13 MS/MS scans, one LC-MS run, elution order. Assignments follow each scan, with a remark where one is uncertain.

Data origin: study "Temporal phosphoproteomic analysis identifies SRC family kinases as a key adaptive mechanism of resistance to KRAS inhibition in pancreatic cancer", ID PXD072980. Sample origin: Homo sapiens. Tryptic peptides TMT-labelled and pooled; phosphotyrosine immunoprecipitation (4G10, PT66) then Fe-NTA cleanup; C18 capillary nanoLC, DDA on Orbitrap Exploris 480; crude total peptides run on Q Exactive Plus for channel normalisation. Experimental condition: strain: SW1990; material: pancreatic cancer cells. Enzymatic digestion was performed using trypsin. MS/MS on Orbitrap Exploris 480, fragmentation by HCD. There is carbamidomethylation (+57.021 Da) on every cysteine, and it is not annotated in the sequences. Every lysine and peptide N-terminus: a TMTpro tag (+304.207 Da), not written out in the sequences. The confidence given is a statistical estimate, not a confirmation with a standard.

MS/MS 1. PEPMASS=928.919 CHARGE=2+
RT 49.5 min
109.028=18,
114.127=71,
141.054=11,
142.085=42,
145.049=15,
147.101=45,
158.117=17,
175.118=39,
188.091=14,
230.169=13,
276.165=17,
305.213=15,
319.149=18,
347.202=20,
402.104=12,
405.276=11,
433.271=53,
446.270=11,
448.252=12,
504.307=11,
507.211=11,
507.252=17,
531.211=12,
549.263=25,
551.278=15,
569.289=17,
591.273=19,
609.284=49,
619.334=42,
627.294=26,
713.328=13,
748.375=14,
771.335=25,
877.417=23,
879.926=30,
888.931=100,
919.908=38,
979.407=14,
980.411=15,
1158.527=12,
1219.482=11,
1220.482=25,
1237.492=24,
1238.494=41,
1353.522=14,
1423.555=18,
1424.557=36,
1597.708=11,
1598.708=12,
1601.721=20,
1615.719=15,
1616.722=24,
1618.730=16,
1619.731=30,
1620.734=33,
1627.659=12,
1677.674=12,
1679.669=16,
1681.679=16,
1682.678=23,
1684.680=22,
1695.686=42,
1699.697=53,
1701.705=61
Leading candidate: QADSEM[Oxidation]TGY[Phospho]VVTR (prob. 90%)
Interpreted peaks: y(1) 175.118, y(2) 276.165, intact tag 305.213, internal-TGY[Phospho] 402.104, a(1) 405.276, b(1) 433.271, b(2) 504.307, b(3) 619.334, parent-H3PO4^2 879.926, parent-H2O^2 919.908, y(11) 1353.522, y(12) 1424.557, b(12)-CH4SO 1618.730, b(12)-CH4SO 13C 1619.731, b(12)-CH4SO 13C2 1620.734

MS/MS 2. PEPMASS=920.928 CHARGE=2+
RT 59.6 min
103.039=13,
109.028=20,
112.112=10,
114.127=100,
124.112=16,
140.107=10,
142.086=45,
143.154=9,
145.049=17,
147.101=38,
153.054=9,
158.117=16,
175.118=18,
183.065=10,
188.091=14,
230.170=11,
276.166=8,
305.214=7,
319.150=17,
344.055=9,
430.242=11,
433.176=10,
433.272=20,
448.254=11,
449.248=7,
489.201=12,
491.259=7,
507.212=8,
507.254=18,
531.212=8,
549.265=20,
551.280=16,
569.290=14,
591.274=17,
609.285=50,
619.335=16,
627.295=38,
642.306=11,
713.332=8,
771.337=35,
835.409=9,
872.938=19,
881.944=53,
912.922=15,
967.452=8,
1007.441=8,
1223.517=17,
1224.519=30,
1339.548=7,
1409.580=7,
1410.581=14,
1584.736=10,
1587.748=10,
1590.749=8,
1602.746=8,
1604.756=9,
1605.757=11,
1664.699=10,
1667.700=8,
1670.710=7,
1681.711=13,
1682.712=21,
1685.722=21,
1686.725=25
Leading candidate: QADSEMTGY[Phospho]VVTR (prob. 85%); else none of these (prob. 15%)
Interpreted peaks: y(1) 175.118, y(2) 276.166, intact tag 305.214, b(1) 433.272, b(3) 619.335, b(5) 835.409

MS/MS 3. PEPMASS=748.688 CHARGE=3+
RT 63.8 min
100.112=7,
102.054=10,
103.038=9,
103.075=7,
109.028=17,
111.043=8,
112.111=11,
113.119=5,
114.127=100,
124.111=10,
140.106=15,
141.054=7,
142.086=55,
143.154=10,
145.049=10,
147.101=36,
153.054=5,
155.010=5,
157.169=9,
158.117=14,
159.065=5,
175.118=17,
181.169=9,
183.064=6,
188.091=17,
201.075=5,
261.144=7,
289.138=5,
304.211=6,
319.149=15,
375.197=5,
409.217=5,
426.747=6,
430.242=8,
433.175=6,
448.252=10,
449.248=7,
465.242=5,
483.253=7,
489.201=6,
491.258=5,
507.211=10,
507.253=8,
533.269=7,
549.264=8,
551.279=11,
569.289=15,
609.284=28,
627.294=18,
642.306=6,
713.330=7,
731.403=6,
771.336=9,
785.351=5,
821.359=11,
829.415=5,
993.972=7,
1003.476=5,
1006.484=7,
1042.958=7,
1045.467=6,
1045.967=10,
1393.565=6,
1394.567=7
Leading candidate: VRYEGSY[Phospho]ALTSEEAER (prob. 85%); else VRY[Phospho]EGSYALTSEEAER (prob. 5%)
Interpreted peaks for the first candidate: imm(E) 102.054, y(1) 175.118, y(3) 375.197, b(4)^2 426.747, y(7) 821.359

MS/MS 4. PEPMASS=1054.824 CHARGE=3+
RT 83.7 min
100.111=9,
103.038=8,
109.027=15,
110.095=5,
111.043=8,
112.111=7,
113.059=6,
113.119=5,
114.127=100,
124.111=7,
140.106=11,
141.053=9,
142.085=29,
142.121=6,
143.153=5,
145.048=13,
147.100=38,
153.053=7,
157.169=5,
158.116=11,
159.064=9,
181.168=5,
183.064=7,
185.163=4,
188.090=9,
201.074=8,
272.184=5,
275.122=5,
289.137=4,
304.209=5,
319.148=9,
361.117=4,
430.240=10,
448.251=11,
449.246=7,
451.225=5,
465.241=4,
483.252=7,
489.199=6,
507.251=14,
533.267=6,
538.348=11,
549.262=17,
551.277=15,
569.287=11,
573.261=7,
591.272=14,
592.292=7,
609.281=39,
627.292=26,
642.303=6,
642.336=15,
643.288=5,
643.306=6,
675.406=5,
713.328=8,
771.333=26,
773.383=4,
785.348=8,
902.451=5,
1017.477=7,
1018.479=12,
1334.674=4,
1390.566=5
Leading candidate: SYSPYDY[Phospho]QPCLAGPNQDFHSK (prob. 85%); else none of these (prob. 15%)
Interpreted peaks: y(2) 538.348, b(3) 642.336, y(3) 675.406, b(5) 902.451, b(6) 1017.477

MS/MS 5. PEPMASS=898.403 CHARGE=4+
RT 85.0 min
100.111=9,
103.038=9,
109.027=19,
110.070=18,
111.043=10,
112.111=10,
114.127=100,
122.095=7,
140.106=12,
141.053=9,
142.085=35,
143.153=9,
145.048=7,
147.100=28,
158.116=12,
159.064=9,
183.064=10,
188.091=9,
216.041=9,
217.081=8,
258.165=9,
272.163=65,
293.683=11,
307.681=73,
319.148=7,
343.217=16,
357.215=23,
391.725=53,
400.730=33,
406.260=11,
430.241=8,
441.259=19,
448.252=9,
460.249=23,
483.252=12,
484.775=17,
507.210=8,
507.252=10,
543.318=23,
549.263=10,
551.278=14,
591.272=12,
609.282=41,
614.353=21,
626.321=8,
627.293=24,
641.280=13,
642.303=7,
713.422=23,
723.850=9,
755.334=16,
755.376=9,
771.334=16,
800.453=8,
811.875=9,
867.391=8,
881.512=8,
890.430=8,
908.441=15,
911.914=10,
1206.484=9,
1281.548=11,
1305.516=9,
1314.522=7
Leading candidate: not identified

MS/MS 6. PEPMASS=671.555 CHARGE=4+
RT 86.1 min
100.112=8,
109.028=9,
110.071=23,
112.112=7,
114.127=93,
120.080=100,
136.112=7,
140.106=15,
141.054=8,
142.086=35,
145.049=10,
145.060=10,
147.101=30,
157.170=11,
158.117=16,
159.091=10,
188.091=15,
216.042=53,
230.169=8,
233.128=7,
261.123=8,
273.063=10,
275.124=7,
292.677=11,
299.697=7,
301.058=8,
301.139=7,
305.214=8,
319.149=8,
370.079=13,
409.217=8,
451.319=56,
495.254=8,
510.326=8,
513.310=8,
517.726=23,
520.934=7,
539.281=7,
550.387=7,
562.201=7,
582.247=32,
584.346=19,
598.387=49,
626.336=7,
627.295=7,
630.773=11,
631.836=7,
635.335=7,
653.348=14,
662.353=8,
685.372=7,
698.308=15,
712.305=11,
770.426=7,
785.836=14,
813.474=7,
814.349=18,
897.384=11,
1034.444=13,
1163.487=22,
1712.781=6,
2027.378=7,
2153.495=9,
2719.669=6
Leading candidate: CACSNHEPYFGY[Phospho]SGAFK (prob. 99%)
Interpreted peaks: imm(H) 110.071, imm(F) 120.080, imm(Y(ph)) 216.042, y(2)^2 299.697, intact tag 305.214, y(1) 451.319, b(6)^2 517.726, b(7)^2 582.247, y(2) 598.387, b(8)^2 630.773, b(9)^2 712.305, b(10)^2 785.836, y(5) 813.474, b(11)^2 814.349, b(5) 897.384, b(6) 1034.444, b(7) 1163.487

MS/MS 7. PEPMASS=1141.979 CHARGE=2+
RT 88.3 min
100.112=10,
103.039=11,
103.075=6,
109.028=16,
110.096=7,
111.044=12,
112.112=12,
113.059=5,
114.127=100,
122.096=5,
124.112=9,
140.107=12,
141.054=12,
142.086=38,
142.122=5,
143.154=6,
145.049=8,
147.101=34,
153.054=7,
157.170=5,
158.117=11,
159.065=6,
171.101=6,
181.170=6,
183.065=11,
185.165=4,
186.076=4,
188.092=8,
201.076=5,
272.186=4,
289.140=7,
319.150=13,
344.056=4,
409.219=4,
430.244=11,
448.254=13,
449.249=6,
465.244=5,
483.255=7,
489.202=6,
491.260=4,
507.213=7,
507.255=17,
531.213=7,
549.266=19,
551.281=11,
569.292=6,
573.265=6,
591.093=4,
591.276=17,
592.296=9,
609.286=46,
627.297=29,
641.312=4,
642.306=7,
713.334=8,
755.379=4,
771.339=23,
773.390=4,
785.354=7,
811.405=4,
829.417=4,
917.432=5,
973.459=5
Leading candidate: not identified

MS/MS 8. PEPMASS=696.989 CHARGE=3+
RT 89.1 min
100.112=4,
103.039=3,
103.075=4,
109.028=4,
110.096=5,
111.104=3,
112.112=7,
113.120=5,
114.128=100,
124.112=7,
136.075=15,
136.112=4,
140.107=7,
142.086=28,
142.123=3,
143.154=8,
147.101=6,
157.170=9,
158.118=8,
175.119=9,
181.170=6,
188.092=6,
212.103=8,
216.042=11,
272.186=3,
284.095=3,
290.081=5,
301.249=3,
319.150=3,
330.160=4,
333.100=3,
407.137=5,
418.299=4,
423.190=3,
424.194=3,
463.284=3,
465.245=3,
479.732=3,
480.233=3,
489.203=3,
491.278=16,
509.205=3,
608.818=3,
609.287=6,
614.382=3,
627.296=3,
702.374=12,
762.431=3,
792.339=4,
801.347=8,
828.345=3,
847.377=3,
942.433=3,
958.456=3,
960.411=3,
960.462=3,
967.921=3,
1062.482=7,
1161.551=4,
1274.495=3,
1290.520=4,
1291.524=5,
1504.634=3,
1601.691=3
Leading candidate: unassigned

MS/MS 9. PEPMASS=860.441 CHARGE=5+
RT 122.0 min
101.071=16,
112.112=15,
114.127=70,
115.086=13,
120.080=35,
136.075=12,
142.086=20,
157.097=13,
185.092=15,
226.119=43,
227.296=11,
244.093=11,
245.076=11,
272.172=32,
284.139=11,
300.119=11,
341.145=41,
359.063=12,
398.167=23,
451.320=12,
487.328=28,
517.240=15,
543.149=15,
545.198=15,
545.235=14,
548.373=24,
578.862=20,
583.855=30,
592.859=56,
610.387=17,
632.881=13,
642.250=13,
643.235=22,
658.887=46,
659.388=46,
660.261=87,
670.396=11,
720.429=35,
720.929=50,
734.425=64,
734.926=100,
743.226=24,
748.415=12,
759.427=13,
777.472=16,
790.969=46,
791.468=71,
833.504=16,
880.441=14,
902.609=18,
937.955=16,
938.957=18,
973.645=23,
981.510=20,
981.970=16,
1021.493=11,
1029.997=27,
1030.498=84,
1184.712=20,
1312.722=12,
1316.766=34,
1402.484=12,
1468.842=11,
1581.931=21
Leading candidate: KSVSSSPWLPQDGFDPSDY[Phospho]AEPMDAVVKPR (prob. 90%)
Interpreted peaks: imm(Q) 101.071, imm(F) 120.080, imm(Y) 136.075, y(2) 272.172, internal-DPS 300.119, internal-PQD 341.145, internal-PQDG 398.167, y(6)^2 487.328, internal-PSDY[Phospho] 543.149, internal-PQDGF 545.235, b(6)-H2O^2 583.855, b(6)^2 592.859, y(9)^2 658.887, y(9)^2 13C 659.388, internal-PQDGFD 660.261, b(8)^2 734.425, b(8)^2 13C 734.926, internal-PSDY[Phospho]AE 743.226, b(9)^2 790.969, b(9)^2 13C 791.468, y(12)^2 880.441, y(5) 902.609, y(13)^2 937.955, y(6) 973.645, y(15)-NH3^2 1021.493, y(15)^2 1029.997, b(6) 1184.712, y(9) 1316.766

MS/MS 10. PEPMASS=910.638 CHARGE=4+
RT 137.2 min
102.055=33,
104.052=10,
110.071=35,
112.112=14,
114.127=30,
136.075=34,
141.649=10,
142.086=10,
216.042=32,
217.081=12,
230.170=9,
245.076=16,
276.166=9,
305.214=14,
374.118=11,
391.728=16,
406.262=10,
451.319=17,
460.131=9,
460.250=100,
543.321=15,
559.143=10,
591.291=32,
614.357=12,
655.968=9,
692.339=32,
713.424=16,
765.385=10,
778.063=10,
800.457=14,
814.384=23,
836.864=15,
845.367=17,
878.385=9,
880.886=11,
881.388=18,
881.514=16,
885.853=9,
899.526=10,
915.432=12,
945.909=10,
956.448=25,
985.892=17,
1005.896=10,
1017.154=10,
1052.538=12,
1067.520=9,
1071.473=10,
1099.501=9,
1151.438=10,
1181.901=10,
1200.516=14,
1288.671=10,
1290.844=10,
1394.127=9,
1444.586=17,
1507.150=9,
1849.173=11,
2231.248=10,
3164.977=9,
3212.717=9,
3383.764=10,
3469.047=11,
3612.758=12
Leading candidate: THAVSVS[Phospho]ETDDY[Phospho]AEIIDEEDTYTMPSTR (prob. 45%); else THAVSVSET[Phospho]DDY[Phospho]AEIIDEEDTYTMPSTR (prob. 45%); else THAVSVS[Phospho]ET[Phospho]DDYAEIIDEEDTYTMPSTR (prob. 5%)
Interpreted peaks for the first candidate: imm(E) 102.055, imm(M) 104.052, imm(H) 110.071, imm(Y) 136.075, imm(Y(ph)) 216.042, internal-TD 217.081, internal-DE 245.076, y(2) 276.166, intact tag 305.214, internal-DEE 374.118, b(5)-H2O^2 391.728, b(1) 406.262, y(4) 460.250, b(2) 543.321, internal-DY[Phospho]AE 559.143, y(5) 591.291, b(3) 614.357, y(6) 692.339, b(4) 713.424, b(5) 800.457, b(6)-H2O 881.514, b(6) 899.526, y(8) 956.448, y(9) 1071.473, y(10) 1200.516, y(12) 1444.586

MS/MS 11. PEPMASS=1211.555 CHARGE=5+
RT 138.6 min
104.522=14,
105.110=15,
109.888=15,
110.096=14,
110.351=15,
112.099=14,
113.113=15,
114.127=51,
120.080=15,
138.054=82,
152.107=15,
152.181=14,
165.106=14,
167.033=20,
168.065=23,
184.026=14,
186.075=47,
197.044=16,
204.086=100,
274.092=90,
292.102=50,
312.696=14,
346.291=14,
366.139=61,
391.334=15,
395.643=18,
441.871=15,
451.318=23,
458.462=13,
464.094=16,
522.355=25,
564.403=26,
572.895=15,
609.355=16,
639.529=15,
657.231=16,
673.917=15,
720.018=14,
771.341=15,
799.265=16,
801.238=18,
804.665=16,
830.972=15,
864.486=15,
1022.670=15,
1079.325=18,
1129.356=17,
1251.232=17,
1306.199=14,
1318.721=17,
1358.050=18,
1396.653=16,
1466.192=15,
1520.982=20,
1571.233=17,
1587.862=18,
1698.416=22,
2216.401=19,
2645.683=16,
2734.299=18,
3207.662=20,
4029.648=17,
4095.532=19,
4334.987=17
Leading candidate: unidentified

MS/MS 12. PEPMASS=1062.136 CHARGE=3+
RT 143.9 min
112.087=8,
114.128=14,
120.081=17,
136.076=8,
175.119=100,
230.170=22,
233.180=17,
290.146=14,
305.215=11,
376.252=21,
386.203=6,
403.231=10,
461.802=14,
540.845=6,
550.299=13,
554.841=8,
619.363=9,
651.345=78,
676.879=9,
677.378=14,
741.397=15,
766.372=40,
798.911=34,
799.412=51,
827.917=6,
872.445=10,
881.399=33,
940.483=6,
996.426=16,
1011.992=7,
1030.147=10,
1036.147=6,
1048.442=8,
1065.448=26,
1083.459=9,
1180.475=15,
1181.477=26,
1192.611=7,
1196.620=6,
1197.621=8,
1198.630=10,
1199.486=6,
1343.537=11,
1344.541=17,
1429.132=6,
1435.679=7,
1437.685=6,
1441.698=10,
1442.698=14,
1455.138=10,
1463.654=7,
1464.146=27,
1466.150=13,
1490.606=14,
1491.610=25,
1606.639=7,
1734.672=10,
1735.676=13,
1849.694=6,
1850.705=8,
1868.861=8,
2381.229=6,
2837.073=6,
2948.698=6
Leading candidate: AKNWEDEDFYDS[Phospho]DDDTFLDR (prob. 99%)
Interpreted peaks: imm(R-NH3) 112.087, imm(F) 120.081, imm(Y) 136.076, y(1) 175.119, y(2) 290.146, intact tag 305.215, b(1) 376.252, y(3)-NH3 386.203, y(3) 403.231, b(3)^2 461.802, y(4) 550.299, b(4)^2 554.841, b(5)^2 619.363, y(5) 651.345, b(6)^2 676.879, b(6)^2 13C 677.378, b(7)^2 741.397, y(6) 766.372, b(8)^2 798.911, b(8)^2 13C 799.412, b(9)^2 872.445, y(7) 881.399, y(8) 996.426, y(9)-H3PO4 1065.448, y(10)-H3PO4 1180.475, y(11)-H3PO4 1343.537, y(11)-H3PO4 13C 1344.541, y(12)-H3PO4 1490.606, y(14)-H3PO4 1734.672, y(14)-H3PO4 13C 1735.676, y(15)-H3PO4 1849.694, y(15)-H3PO4 13C 1850.705

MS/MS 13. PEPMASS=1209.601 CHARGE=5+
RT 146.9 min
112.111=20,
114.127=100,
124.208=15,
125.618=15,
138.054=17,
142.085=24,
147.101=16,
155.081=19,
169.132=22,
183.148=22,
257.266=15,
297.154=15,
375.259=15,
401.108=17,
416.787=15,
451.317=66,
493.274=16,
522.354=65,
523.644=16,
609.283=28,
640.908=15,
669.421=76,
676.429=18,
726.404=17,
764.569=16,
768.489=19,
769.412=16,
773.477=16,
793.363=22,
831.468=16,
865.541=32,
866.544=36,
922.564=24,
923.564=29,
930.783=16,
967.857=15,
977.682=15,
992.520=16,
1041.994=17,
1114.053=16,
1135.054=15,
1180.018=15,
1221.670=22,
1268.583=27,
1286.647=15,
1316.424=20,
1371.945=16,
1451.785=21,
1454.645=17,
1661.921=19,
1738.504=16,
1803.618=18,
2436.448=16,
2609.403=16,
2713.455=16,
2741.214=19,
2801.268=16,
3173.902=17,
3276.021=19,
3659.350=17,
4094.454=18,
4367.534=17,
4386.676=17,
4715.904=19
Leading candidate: no peptide assigned